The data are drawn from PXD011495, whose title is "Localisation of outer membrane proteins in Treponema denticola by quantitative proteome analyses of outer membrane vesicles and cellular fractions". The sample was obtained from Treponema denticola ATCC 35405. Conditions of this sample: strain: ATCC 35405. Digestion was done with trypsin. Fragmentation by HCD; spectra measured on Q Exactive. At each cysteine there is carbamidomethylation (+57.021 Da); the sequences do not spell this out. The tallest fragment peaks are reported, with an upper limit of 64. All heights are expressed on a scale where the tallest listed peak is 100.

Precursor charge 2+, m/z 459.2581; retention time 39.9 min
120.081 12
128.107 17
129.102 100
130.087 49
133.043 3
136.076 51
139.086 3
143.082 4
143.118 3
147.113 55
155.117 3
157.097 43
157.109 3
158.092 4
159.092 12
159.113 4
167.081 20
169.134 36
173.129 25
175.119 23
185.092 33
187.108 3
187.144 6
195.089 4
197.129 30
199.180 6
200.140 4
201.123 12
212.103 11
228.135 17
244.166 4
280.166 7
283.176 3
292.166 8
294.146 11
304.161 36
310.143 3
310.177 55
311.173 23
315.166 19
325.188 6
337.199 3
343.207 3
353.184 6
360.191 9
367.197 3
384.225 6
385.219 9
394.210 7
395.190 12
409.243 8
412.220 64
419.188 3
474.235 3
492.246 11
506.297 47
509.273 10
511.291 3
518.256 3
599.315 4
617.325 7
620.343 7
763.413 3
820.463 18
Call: PSLNPVYK (confidence 99%)
Mods: none; Molecular formula: C43H68N10O12; Calculated mass: 916.5018 Da; Mass error: -0.2 ppm; Matched intensity: 79%; Bond coverage: 7 of 7; Protein match: Hemin-binding protein B (hbpB, Q73L11); Measured neutral mass: 916.502 Da; Termini: one end was not made by the enzyme
Explained peaks: 129.102 y1-H2O | 130.087 y1-NH3 | 136.076 imm(Y) | 147.113 y1 | 157.097 a2 | 167.081 b2-H2O | 169.134 internal PV-CO | 173.129 internal SL-CO | 185.092 b2 | 197.129 internal PV | 200.140 internal LN-CO | 201.123 internal SL | 212.103 internal NP | 228.135 internal LN | 280.166 b3-H2O | 292.166 y2-H2O | 310.177 y2 | 311.173 internal NPV | 315.166 internal SLN | 325.188 internal LNP | 360.191 internal PVY | 384.225 a4 | 394.210 b4-H2O | 395.190 b4-NH3 | 409.243 y3 | 412.220 b4 | 474.235 internal NPVY | 492.246 b5-NH3 | 506.297 y4 | 509.273 b5 | 620.343 y5 | 820.463 y7